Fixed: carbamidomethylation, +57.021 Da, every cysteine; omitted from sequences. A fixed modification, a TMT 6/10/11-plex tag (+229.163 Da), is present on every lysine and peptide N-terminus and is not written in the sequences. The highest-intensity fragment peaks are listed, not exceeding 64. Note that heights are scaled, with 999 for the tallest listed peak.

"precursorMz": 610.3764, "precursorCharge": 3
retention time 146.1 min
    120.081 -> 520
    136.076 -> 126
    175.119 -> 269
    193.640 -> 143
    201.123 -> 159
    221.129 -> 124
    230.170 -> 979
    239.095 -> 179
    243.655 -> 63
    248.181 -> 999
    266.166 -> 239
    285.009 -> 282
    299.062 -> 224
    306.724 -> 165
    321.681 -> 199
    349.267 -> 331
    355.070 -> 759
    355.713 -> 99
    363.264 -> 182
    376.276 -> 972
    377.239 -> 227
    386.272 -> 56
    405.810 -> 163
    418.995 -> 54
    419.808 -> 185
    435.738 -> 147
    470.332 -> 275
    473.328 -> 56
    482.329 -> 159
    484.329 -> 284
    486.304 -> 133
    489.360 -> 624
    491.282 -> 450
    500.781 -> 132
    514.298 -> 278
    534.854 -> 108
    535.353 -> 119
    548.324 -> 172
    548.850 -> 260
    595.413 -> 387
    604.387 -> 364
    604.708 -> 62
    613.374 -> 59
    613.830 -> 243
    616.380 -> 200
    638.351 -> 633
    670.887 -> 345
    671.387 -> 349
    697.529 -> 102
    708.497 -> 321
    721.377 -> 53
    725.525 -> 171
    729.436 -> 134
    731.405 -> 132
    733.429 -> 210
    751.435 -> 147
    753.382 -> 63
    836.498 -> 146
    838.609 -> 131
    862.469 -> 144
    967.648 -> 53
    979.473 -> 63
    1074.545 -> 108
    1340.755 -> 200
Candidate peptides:
1. RLLLLEEEDLK (confidence 0.99)
Intensity explained: 44%; Bonds covered: 9 of 10; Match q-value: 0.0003; Protein: Mitogen-activated protein kinase kinase kinase 20 (MAP3K20, Q9NYL2); Residues: 377-387; Order not shown by the fragments: none
Matched peaks: 230.17 intact tag, 376.28 y_1+, 489.36 y_2+, 595.41 b_3-NH3+, 604.39 y_3+, 671.39 b_9++ M+1, 670.89 b_9++, 708.50 b_4-NH3+, 484.33 b_6++, 548.85 b_7++, 733.43 y_4+, 1340.76 b_9+, 419.81 b_5++, 363.26 b_4++, 725.53 b_4+, 306.72 b_3++, 482.33 b_2-NH3+, 862.47 y_5+, 193.64 b_1++, 838.61 b_5+, 697.53 a_4+, 613.37 b_8++, 386.27 b_1+, 967.65 b_6+

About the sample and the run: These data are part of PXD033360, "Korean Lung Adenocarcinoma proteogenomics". Sample: Homo sapiens. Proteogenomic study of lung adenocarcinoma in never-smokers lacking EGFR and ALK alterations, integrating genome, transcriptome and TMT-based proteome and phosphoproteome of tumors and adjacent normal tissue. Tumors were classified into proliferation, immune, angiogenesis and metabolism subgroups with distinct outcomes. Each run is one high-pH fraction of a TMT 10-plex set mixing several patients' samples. Proteins were proteolysed with trypsin. Fragmentation by HCD; spectra measured on Q Exactive.